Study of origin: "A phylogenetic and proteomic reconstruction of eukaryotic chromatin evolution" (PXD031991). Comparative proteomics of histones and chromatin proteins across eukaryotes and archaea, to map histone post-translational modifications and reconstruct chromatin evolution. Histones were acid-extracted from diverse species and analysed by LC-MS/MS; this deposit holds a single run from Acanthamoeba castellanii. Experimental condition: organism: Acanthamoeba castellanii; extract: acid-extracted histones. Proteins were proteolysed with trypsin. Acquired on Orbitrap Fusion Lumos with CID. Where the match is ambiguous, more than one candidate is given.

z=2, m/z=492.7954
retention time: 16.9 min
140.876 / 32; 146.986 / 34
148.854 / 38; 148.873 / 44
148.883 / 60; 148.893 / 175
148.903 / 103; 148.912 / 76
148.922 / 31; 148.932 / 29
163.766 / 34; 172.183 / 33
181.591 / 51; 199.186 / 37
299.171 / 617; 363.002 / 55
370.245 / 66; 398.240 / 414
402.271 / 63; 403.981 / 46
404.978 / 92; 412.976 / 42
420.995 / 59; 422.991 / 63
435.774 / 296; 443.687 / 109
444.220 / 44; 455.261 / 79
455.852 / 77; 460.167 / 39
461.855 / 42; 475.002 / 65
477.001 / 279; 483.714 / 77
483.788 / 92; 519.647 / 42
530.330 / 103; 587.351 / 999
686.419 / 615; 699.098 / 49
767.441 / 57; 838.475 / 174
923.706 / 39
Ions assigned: y3 402.271 | y4 530.330 | y5 587.351 | y6 686.419 | y7++ 435.774 | b3 299.171 | b4 398.240 | b5 455.261 | b7 767.441 | b8 838.475 | a4 370.245 | parent-H2O++ 483.788
Putative peptide: GGK(+56.03)VGQK(+56.03)AK
P(correct): 80%
Runners-up: GGK(+56.03)VGQKAK(+56.03) (confidence 5%)
Same sequence; the site is what is uncertain.
Protein: Deoxyribonuclease/rho motif-related TRAM domain containing protein (NVIE_003620, A0A060HCU3)
Location: 65-73
Neutral mass: 983.576 Da